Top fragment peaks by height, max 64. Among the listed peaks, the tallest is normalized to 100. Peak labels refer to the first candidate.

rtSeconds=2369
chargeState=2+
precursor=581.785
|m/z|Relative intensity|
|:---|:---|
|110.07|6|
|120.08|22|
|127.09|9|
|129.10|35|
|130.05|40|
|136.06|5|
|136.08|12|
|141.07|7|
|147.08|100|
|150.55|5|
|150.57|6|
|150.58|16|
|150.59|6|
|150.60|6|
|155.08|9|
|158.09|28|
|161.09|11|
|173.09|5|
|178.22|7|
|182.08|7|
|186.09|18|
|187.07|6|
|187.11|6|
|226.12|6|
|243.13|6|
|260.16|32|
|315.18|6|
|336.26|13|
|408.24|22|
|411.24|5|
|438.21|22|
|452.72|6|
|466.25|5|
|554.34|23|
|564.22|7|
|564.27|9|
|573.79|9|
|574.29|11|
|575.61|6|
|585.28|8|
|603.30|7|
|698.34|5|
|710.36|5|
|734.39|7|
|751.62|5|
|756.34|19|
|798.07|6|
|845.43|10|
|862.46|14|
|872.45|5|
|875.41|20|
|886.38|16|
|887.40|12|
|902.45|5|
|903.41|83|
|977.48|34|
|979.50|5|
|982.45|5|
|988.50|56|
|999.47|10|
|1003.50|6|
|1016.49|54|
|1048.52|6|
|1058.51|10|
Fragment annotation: 147.08 -> y1, 260.16 -> y2, 734.39 -> y6, 862.46 -> y7, 977.48 -> y8, 1048.52 -> y9, 186.09 -> b2, 585.28 -> b5, 756.34 -> b7, 903.41 -> b8, 1016.49 -> b9, 130.05 -> y1-NH3, 243.13 -> y2-NH3, 845.43 -> y7-NH3, 886.38 -> b8-NH3, 999.47 -> b9-NH3, 158.09 -> a2, 875.41 -> a8, 988.50 -> a9, 187.07 -> internal AD, 120.08 -> imm F
Peptide call: NADQRNGFIQ (0.99)
Mods: none | Calculated mass: 1161.5527 Da | Explained intensity: 61% | Cleavages seen: 8 of 9 | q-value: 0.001 | Source protein: Immunoglobulin G-binding protein A (spa, P38507) | Order not shown by the fragments: N6-G7

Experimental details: The material is from Homo sapiens. Conditions of this sample: extract: HLA-I bound peptides (immunoprecipitation). The peptides under study were measured in the absence of a protease digestion step. The instrument was Orbitrap Fusion Lumos, and the fragmentation method was HCD.